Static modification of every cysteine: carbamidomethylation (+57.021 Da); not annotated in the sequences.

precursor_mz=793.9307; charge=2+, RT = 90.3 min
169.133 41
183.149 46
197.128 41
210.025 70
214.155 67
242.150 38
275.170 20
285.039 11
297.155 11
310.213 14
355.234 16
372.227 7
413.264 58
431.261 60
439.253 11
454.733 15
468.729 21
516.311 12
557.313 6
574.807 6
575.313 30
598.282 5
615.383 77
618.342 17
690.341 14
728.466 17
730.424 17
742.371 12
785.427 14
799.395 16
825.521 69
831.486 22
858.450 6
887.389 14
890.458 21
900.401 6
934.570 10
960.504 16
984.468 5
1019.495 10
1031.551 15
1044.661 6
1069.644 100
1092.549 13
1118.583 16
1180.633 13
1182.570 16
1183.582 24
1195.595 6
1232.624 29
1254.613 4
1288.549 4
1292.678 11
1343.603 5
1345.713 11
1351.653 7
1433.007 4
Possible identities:
1. QLINSAETLWGVQK, confident, 99%
Modified residues: none
Monoisotopic mass: 1585.8464 Da
Mass error: +0.3 ppm
Source protein: L-lactate dehydrogenase (ldha, B5DG39)
Location: 315-328
Organism: Salmo salar
Neutral mass: 1585.847 Da
Order not fixed by the main ion series: Q1-L2, A6-T8, L9-W10, G11-V12, Q13-K14
Peak identities: 275.17: y2+, 431.26: y4+, 730.42: y6+, 1031.55: y9+, 1118.58: y10+, 1232.62: y11+, 1345.71: y12+, 242.15: b2+, 355.23: b3+, 214.16: a2+

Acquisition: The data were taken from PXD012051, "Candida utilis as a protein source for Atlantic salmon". This one is from Salmo salar. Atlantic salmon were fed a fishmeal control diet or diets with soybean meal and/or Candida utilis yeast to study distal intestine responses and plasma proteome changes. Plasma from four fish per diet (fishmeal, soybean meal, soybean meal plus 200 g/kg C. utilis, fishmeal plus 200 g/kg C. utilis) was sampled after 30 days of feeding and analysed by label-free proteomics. Sample details: material: blood plasma. Digestion: trypsin. MS/MS acquired on Q Exactive.